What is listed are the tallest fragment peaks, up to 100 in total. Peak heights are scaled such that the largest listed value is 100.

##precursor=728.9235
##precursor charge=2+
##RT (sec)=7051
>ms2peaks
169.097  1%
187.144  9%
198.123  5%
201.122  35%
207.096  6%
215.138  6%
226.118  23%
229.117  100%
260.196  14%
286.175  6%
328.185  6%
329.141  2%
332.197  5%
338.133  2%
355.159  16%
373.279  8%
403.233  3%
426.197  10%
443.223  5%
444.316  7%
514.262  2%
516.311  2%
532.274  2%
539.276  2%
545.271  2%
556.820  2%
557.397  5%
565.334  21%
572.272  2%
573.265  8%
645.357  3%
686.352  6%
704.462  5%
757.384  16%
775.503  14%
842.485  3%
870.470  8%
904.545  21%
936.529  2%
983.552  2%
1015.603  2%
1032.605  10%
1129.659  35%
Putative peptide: VEVPQEAFLAILK
Conf.: 99%
Alternative assignments: none found
Mods: none
Molecular formula: C69H113N15O19
Matched intensity: 81%
Cleavages seen: 10 of 12
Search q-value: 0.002
Stretches of unproven order: V1-E2, L12-K13
Annotated peaks: 198.123 -> int(PQ-CO), 201.122 -> a2, 226.118 -> int(PQ), 229.117 -> b2, 260.196 -> y2, 328.185 -> b3, 329.141 -> int(QEA), 332.197 -> int(AFL), 355.159 -> int(PQE), 373.279 -> y3, 403.233 -> int(AFLA), 426.197 -> int(PQEA), 444.316 -> y4, 556.820 -> y10-NH3(2+), 557.397 -> y5, 565.334 -> y10(2+), 573.265 -> int(PQEAF), 686.352 -> int(PQEAFL), 704.462 -> y6, 775.503 -> y7, 904.545 -> y8, 1032.605 -> y9, 1129.659 -> y10

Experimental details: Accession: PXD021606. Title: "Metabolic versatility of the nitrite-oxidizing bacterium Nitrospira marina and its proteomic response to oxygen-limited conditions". This one is from Nitrospira marina Nb-295. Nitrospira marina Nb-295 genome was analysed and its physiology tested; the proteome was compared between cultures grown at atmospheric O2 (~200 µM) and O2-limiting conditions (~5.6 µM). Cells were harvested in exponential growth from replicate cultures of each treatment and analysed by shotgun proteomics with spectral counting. Sample details: strain: Nb-295; material: cells. Enzyme used for proteolysis: trypsin. The instrument used was Q Exactive.